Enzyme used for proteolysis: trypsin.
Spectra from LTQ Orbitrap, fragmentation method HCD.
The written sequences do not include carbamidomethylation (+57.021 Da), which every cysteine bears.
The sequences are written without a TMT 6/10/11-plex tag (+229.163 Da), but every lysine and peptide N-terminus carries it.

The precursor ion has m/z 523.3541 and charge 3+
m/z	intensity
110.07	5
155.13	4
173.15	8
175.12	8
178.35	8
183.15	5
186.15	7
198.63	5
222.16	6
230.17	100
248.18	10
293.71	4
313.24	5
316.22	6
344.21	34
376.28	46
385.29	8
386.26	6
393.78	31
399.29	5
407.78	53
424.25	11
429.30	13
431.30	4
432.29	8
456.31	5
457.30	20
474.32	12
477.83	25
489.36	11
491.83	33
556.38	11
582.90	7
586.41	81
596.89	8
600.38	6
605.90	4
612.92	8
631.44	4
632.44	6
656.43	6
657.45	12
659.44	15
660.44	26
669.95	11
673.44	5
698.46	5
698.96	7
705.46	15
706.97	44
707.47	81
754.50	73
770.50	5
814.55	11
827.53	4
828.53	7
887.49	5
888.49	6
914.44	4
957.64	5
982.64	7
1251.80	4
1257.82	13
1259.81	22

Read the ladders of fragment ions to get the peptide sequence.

With m/z 523.3541 and charge 3+, the precursor has a neutral mass of 1567.040 Da.

The y series is read from the C-terminus and starts from water plus a proton (19.018):
y1 376.28: +357.26 = K(+229.16)
y2 489.36: +113.08 = L/I
y3 586.41: +97.05 = P
y4 657.45: +71.04 = A
y5 754.50: +97.05 = P
Final y -> MH+: 813.55 = a gap (residues unknown)

Reading the b ions from the N-terminus, with a proton (1.007) as the start:
b1 344.21: +343.20 = N with the terminal +229.16
b2 457.30: +113.09 = L/I
b3 814.55: +357.25 = K(+229.16)
b5 982.64: +168.09 = a gap (could be A + P, in either order)
Final b -> MH+ less water: 567.40 = a gap (residues unknown)

The match is the peptide NLKPAPIK. Its calculated mass is 1567.043 Da. The masses do not tell L from I, so that choice is not read from the ladders.

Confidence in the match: 99%
Interpreted peaks: 230.17 whole tag; 293.71 y3++; 316.22 a1+; 344.21 b1+; 376.28 y1+; 407.78 b3++; 429.30 a2+; 456.31 b4++; 457.30 b2+; 489.36 y2+; 491.83 b5++; 556.38 y6++; 586.41 y3+; 596.89 b7++; 612.92 y7++; 657.45 y4+; 754.50 y5+; 814.55 b3+; 982.64 b5+